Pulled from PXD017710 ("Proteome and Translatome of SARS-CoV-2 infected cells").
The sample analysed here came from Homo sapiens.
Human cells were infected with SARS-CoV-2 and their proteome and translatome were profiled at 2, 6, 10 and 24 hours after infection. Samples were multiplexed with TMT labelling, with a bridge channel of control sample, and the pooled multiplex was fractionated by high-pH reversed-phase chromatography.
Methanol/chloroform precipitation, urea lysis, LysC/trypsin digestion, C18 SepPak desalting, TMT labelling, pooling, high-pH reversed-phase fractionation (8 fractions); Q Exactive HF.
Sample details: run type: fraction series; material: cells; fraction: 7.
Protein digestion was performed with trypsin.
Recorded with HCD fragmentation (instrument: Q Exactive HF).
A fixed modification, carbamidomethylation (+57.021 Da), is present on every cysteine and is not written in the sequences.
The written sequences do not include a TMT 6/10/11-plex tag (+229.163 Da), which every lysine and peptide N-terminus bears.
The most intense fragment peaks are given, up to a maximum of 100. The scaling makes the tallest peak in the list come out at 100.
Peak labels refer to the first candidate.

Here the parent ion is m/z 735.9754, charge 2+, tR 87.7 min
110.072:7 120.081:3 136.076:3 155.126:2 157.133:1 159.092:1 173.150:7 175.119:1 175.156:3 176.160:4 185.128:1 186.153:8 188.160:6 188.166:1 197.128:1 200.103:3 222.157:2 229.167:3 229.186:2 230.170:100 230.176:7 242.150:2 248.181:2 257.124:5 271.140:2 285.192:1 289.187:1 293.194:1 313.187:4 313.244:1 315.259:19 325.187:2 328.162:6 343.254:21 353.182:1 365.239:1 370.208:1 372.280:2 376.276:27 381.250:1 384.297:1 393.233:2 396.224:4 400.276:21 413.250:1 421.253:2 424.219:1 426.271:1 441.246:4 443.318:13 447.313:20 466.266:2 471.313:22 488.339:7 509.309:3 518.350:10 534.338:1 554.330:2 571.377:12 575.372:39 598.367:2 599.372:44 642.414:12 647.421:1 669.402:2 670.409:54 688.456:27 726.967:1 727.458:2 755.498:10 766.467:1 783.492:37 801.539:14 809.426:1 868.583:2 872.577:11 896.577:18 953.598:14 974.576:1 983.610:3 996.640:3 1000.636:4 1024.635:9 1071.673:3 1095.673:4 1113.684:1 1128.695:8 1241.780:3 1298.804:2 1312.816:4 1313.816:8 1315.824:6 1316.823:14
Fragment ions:
mz,ion
157.133,internal-AL-CO
185.128,internal-AL
200.103,internal-AQ
230.170,tag ion
242.150,internal-LGA
257.124,internal-GAQ
271.140,internal-AQA
313.187,internal-QAL
315.259,a1
328.162,internal-GAQA
343.254,b1
372.280,a2
376.276,y1
400.276,b2
426.271,internal-QALL
443.318,a3
447.313,y2
471.313,b3
518.350,y3
571.377,a4
575.372,y4
599.372,b4
642.414,a5
670.409,b5
688.456,y5
726.967,precursor-H2O^2+
727.458,precursor-NH3^2+
755.498,a6
766.467,b6-NH3
783.492,b6
801.539,y6
868.583,a7
872.577,y7
896.577,b7
953.598,b8
983.610,y8-NH3
996.640,a9
1000.636,y8
1024.635,b9
1071.673,y9
1095.673,b10
1128.695,y10
Proposed sequence: LGAQALLGAAK
Confidence: confident
Calculated mass: 1469.9335 Da; Share of listed intensity explained: 81%; Bonds covered: 10 of 10; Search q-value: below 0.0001; Neutral mass: 1469.936 Da; Order not fixed by the main ion series: none